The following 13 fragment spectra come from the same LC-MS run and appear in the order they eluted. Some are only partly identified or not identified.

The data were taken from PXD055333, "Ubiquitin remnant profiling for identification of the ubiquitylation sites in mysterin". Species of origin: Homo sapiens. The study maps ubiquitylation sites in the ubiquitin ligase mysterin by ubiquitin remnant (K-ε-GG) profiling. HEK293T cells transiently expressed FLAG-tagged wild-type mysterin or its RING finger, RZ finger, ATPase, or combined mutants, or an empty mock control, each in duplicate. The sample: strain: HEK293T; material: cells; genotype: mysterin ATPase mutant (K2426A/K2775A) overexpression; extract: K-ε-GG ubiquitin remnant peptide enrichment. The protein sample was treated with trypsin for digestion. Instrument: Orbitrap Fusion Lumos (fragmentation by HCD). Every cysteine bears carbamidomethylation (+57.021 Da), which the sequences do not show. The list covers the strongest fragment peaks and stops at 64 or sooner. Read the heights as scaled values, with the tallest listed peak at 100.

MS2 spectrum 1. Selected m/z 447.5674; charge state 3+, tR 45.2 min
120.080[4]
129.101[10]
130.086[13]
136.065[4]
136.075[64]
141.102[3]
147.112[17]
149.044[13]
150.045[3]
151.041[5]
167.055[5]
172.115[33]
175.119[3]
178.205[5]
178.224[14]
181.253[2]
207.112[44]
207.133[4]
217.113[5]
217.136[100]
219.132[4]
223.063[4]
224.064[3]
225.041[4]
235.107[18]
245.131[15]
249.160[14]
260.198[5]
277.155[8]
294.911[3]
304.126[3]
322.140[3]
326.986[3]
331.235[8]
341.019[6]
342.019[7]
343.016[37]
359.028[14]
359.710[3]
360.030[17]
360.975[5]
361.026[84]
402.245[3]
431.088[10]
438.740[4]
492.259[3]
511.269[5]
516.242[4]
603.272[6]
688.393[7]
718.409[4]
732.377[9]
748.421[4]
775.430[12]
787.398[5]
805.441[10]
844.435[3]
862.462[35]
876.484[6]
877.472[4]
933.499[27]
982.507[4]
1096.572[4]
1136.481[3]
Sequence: MIYASSK[GG]DAIK, firm
Mods: a diglycine remnant of ubiquitin on K7
Elemental formula: C58H97N15O19S
Calculated monoisotopic mass: 1339.6806 Da
Error: -0.2 ppm
Intensity explained: 41%
Measured neutral mass: 1339.680 Da
Peak identities: {"y1-H2O": 129.101, "y1-NH3": 130.086, "Imm-Y": 136.075, "y1": 147.112, "a2": 217.136, "b2": 245.131, "y2": 260.198, "int. YAS": 322.140, "y3": 331.235, "int. SK[GG]DA": 516.242, "y5": 688.393, "y6": 775.430, "y7": 862.462, "y8": 933.499, "y9": 1096.572}

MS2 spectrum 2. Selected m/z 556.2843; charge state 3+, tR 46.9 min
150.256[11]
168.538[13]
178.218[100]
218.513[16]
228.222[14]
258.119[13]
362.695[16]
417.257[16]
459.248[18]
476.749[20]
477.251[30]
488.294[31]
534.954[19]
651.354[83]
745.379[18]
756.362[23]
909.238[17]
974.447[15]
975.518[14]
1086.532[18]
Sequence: LDHKFDLM[Oxidation]YAK[GG]R, good
Mods: oxidation on M8 and a diglycine remnant of ubiquitin on K11
Elemental formula: C74H115N21O21S
Calculated monoisotopic mass: 1665.8297 Da
Error: +0.8 ppm
Intensity explained: 40%
Measured neutral mass: 1665.831 Da
Peak identities: {"y2": 417.257, "b4-NH3": 477.251, "y3": 488.294, "precursor-CH4SO^3": 534.954, "y4": 651.354, "b6": 756.362}

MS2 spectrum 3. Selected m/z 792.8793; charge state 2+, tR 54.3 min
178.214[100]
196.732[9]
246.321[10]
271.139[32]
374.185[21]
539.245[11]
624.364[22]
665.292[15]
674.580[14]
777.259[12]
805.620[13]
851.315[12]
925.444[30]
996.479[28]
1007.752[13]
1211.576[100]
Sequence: MK[GG]SQAFIEMETR, good
Mods: a diglycine remnant of ubiquitin on K2
Elemental formula: C66H109N19O22S2
Calculated monoisotopic mass: 1583.7436 Da
Error: +0.3 ppm
Intensity explained: 44%
Measured neutral mass: 1583.744 Da
Peak identities: {"b2": 374.185, "y5": 665.292, "y7": 925.444, "y8": 996.479, "y10": 1211.576}

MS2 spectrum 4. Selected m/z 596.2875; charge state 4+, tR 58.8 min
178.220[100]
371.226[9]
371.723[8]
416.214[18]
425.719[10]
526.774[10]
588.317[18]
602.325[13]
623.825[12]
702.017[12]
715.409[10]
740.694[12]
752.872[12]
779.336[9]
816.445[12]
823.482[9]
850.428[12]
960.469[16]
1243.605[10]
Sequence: YDGKWEVEEMK[GG]ESKLPGDK, tentative or YDGKWEVEEMKESK[GG]LPGDK, speculative
Measured neutral mass: 2381.121 Da
Peak identities under the best match: {"y4": 416.214, "y10^2": 623.825, "y17^3": 702.017, "y12^2": 752.872, "b6": 779.336}

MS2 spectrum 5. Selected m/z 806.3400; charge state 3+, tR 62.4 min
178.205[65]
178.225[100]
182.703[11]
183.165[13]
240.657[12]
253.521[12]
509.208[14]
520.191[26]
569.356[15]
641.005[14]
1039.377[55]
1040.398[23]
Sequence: SK[GG]FSLPCTEDVPTCGDSCDK, tentative
Measured neutral mass: 2415.998 Da
Peak identities: {"y4": 509.208, "y9^2": 520.191, "y9": 1039.377}

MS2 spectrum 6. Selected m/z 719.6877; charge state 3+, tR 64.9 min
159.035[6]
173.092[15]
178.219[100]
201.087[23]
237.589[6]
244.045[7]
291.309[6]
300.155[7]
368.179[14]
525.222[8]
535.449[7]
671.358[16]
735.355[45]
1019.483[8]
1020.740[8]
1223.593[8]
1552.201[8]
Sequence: AEVYTK[GG]QGFGNLPICM[Oxidation]AK, good
Mods: a diglycine remnant of ubiquitin on K6 and oxidation on M16
Elemental formula: C94H149N25O29S2
Calculated monoisotopic mass: 2156.0394 Da
Error: +0.8 ppm
Intensity explained: 46%
Measured neutral mass: 2156.041 Da
Peak identities: {"a2": 173.092, "b2": 201.087, "b3": 300.155, "y6^2": 368.179, "y4": 525.222, "y6-CH4SO": 671.358, "y6": 735.355, "y11": 1223.593}

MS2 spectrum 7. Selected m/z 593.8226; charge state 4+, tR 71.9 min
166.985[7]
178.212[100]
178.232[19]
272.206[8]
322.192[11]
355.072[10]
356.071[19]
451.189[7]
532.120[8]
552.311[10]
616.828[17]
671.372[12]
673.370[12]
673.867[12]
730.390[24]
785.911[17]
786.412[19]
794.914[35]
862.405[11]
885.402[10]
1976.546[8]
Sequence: QKVDSLLENLEK[GG]IEKEQSK, tentative or QKVDSLLENLEKIEK[GG]EQSK, speculative or QKVDSLLENLEKIEKEQSK[GG], speculative
Measured neutral mass: 2371.261 Da
Peak identities under the best match: {"y8^2": 552.311, "y9^2": 616.828, "b6": 671.372, "y10^2": 673.370, "y10^2+i": 673.867, "y11^2": 730.390, "y12-H2O^2": 785.911, "y12-H2O^2+i": 786.412, "y12^2": 794.914}

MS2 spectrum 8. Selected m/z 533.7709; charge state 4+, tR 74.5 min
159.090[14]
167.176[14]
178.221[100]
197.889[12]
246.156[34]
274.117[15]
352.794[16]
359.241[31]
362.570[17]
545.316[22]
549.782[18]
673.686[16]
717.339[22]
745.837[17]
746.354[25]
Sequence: KK[GG]GWWYAHFDGPWIAR, tentative or K[GG]KGWWYAHFDGPWIAR, speculative
Measured neutral mass: 2131.054 Da
Peak identities under the best match: {"Imm-W": 159.090, "y2": 246.156, "y3": 359.241, "y4": 545.316, "y9^2": 549.782, "b10^2": 717.339, "b11^2": 745.837}

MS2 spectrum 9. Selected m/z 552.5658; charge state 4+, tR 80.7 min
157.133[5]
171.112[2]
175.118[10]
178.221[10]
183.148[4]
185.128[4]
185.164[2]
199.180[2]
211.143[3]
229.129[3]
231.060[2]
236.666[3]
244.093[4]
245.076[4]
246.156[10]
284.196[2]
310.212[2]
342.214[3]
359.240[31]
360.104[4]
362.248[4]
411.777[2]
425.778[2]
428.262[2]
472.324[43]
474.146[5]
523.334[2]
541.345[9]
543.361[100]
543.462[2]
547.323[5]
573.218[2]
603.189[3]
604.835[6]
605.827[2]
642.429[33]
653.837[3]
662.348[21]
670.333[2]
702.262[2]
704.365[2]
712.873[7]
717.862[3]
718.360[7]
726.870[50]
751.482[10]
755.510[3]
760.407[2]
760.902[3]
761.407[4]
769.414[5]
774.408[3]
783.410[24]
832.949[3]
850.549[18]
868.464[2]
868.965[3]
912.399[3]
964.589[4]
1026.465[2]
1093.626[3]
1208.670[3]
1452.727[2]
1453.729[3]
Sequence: KGK[GG]LPIVNEDDELVAIIAR, fair or K[GG]GKLPIVNEDDELVAIIAR, speculative
Measured neutral mass: 2206.234 Da
Peak identities under the best match: {"int. AI-CO": 157.133, "int. VA": 171.112, "y1": 175.118, "int. LP-CO": 183.148, "int. AI": 185.128, "int. LP": 211.143, "y2-NH3": 229.129, "int. DD": 231.060, "y4^2": 236.666, "int. NE": 244.093, "int. ED": 245.076, "y2": 246.156, "int. LVA": 284.196, "int. PIV": 310.212, "y3-NH3": 342.214, "y3": 359.240, "int. EDD": 360.104, "b7^2": 425.778, "b3": 428.262, "y4": 472.324, "int. NEDD": 474.146, "b4-H2O": 523.334, "b4": 541.345, "y5": 543.361, "b9^2": 547.323, "b10^2": 604.835, "y6": 642.429, "b11-NH3^2": 653.837, "b11^2": 662.348, "b12-H2O^2": 717.862, "b12-NH3^2": 718.360, "b12^2": 726.870, "b6": 751.482, "y7": 755.510, "b13-H2O^2": 774.408, "b13^2": 783.410, "b14^2": 832.949, "b7": 850.549, "b15^2": 868.464, "b15^2+i": 868.965, "b8": 964.589, "b9": 1093.626, "b10": 1208.670, "b12": 1452.727, "b12+i": 1453.729}

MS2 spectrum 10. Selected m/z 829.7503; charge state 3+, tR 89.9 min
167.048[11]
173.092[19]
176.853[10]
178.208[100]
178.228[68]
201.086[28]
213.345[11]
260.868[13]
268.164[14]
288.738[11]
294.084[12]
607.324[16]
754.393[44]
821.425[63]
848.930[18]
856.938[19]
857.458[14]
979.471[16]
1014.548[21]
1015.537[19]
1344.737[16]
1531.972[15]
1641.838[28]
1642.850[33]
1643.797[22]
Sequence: EAIEAFNAPNSSK[GG]FIFMLSTR, good
Mods: a diglycine remnant of ubiquitin on K13
Elemental formula: C111H171N29O34S
Calculated monoisotopic mass: 2486.2264 Da
Error: +1.1 ppm
Intensity explained: 42%
Measured neutral mass: 2486.229 Da
Peak identities: {"a2": 173.092, "b2": 201.086, "y5": 607.324, "y6": 754.393, "y13^2": 821.425, "y14^2": 856.938, "y8": 1014.548, "y13": 1641.838, "y13+i": 1642.850}

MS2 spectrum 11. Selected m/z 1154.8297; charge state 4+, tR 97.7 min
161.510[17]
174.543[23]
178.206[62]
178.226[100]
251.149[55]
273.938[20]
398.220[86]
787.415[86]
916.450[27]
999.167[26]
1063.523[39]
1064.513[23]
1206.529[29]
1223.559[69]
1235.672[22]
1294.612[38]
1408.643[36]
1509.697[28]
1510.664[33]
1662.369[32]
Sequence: IHFPLATYAPVISAEK[GG]AYHEQLTVAEITNACFEPANQMVK, tentative
Measured neutral mass: 4615.290 Da
Peak identities: {"b2": 251.149, "b3": 398.220, "y7": 787.415, "y8": 916.450, "y9": 1063.523, "y10-NH3": 1206.529, "y10": 1223.559, "y11": 1294.612, "y12": 1408.643, "y13": 1509.697}

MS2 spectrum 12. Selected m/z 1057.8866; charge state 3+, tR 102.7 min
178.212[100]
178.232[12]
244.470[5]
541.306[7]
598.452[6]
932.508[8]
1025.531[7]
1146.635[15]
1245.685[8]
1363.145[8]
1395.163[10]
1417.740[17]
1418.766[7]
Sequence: SSLGPVGLDK[GG]MLVDDIGDVTITNDGATILK, tentative
Measured neutral mass: 3170.638 Da
Peak identities: {"b6": 541.306, "y9": 932.508, "y11": 1146.635, "y12": 1245.685, "y14": 1417.740}

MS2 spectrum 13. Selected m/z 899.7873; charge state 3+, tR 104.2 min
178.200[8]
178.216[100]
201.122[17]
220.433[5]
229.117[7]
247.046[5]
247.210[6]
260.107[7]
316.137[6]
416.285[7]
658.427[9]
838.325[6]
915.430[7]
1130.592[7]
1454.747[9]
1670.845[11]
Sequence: EVMQEVAQLSQFDEELYK[GG]VIGK, tentative
Measured neutral mass: 2696.340 Da
Peak identities: {"a2": 201.122, "b2": 229.117, "y4": 416.285, "y5": 658.427, "b8": 915.430, "y11": 1454.747}